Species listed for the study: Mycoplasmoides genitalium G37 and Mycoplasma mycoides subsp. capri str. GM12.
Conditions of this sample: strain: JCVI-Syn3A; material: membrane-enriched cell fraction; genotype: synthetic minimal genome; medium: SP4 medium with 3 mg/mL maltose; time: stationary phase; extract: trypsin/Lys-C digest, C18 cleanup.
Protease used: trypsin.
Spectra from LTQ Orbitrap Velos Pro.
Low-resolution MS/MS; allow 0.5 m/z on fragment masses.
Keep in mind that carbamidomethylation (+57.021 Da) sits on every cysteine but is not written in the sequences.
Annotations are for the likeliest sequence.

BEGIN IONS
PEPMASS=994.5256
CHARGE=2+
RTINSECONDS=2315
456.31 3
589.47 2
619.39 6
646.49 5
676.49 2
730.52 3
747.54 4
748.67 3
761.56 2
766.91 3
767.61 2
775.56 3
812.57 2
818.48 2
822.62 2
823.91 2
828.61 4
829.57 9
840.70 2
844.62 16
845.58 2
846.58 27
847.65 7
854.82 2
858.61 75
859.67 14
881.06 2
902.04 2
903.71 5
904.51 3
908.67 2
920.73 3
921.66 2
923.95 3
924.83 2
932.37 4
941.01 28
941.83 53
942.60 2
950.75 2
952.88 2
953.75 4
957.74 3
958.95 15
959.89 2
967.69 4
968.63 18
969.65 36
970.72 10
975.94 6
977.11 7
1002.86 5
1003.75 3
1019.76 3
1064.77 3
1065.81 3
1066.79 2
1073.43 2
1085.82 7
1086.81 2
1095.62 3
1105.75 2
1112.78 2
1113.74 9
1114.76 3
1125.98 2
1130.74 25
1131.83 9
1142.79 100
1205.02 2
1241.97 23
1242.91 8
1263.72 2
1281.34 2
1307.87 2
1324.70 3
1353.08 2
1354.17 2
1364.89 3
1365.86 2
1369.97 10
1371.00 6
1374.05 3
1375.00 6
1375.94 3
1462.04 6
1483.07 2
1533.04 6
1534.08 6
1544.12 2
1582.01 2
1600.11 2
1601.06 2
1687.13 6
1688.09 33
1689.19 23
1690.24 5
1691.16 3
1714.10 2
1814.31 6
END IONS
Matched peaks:
y11	1142.79
y8	858.61
y9-NH3	969.65
b7	846.58
b10	1130.74
y12	1241.97
y9-H2O	968.63
y8 isotope	859.67
y9-NH3 isotope	970.72
y13	1369.97
b10 isotope	1131.83
b7-NH3	829.57
b10-NH3	1113.74
y12 isotope	1242.91
y10	1085.82
b7 isotope	847.65
b5	619.39
y14 isotope	1534.08
y14	1533.04
y13 isotope	1371.00
y6	646.49
b8	903.71
b7-H2O	828.61
b6	747.54
b6-NH3	730.52
b4	456.31
b10-NH3 isotope	1114.76
b6 isotope	748.67
y7	761.56
b10-H2O	1112.78
y10 isotope	1086.81
b15-H2O	1582.01
y8-H2O	840.70
y16++	881.06
y5	589.47
Match: NLDLYQVGVQPDGTVITR, secure, 99%
Mods: none
Calculated mass: 1987.0375 Da
Cleavages seen: 10 of 17
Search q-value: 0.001
Protein match: Translation initiation factor IF-3 (infC, Q6MU22)
Observed mass: 1987.037 Da